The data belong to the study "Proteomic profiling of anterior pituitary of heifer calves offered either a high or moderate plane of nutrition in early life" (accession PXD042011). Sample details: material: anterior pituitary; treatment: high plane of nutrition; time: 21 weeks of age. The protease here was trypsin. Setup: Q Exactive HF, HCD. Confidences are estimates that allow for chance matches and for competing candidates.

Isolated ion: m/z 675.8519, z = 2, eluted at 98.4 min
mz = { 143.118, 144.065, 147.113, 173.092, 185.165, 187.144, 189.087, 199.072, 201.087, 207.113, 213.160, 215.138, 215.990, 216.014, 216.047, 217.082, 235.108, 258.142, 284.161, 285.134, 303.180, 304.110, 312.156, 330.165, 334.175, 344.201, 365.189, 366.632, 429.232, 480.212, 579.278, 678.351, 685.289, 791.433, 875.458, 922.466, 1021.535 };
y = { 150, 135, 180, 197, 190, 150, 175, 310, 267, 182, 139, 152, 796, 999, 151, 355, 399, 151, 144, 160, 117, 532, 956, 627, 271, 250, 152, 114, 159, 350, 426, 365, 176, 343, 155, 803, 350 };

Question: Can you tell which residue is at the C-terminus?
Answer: K, that is, lysine.

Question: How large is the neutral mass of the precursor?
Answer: Multiplying (m/z − 1.00728) by 2 gives a neutral mass of 1349.689 Da.

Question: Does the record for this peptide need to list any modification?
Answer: No modification to report.

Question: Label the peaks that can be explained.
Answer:
147.113 y1
185.165 int(LV-CO)
187.144 int(TL-CO)
189.087 a2
199.072 b2-H2O
213.160 int(LV)
215.138 int(TL)
217.082 b2
312.156 b3-H2O
330.165 b3
344.201 int(LVM)
365.189 y3
429.232 b4
480.212 y4
579.278 y5
678.351 y6
791.433 y7
922.466 y8
1021.535 y9

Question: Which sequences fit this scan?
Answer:
1. DTLVMLVVDMSK 0.99

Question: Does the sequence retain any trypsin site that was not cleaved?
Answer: None present.

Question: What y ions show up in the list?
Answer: y1, y3, y4, y5, y6, y7, y8 and y9.

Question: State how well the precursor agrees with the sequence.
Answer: The theoretical m/z is 675.8540, which gives an error of -3.1 ppm.

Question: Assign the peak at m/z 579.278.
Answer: You are looking at y5 at m/z 579.278, which corresponds to the last 5 residues (VDMSK), charge 1+.